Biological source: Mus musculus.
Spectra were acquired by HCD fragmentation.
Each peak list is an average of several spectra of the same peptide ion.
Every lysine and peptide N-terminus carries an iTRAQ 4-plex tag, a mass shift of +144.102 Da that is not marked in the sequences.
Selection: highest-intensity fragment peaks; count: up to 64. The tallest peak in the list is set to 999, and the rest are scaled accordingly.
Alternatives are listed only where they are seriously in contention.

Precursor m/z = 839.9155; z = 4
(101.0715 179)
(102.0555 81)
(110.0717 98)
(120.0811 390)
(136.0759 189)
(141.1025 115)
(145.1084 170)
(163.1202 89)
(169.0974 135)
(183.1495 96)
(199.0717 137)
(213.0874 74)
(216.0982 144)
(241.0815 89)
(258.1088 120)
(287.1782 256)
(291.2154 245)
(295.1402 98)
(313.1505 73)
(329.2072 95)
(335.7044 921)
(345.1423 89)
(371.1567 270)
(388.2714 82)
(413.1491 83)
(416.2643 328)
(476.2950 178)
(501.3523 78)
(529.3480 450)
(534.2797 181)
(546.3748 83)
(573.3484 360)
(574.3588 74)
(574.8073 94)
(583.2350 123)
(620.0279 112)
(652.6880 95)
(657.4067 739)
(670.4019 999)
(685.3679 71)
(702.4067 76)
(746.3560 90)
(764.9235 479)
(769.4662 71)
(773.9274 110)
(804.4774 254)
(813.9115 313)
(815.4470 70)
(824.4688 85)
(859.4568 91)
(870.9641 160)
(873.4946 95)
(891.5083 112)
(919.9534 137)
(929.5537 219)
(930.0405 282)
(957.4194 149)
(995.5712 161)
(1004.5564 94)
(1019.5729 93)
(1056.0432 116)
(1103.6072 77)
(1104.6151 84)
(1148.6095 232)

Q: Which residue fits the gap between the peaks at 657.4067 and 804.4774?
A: A residue mass of 147.0684, that of phenylalanine (F), matches the observed gap of 147.0707.

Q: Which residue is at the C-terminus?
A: That is lysine (K).

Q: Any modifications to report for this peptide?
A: Yes, specifically phosphorylation on S21.

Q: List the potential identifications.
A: ISALQFSQEPASDPDPGPRGS(+79.97)PEVPPGGAK (99%)

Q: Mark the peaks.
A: 291.2154 -> y1, 476.2950 -> y4, 573.3484 -> y5, 287.1782 -> y5^2, 670.4019 -> y6, 335.7044 -> y6^2, 769.4662 -> y7, 995.5712 -> y9, 813.9115 -> y15^2, 919.9534 -> y17^2, 416.2643 -> b3, 529.3480 -> b4, 657.4067 -> b5, 804.4774 -> b6, 891.5083 -> b7, 1019.5729 -> b8, 1148.6095 -> b9, 764.9235 -> y15-H3PO4^2, 870.9641 -> y17-H3PO4^2, 1056.0432 -> y21-H3PO4^2, 873.4946 -> b7-H2O, 388.2714 -> a3, 501.3523 -> a4, 141.1025 -> PA-CO internal, 169.0974 -> PA internal, 213.0874 -> DP internal, 216.0982 -> SQ internal, 258.1088 -> QE internal, 345.1423 -> SQE internal, 371.1567 -> PASD internal, 583.2350 -> PASDPD internal, 101.0715 -> Q immonium, 102.0555 -> E immonium, 120.0811 -> F immonium, 145.1084 -> cleaved tag, 574.3588 -> y5 iso1

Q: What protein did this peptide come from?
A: Ras-related protein Rab-44 (Rab44, Q8CB87), residues 416 to 445.

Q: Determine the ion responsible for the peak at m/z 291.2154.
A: Assignment for m/z 291.2154: y1, i.e. the last residue (K), charge 1+.

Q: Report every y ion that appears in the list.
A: y1, y4, y5, y6, y7, y9, y15 and y17.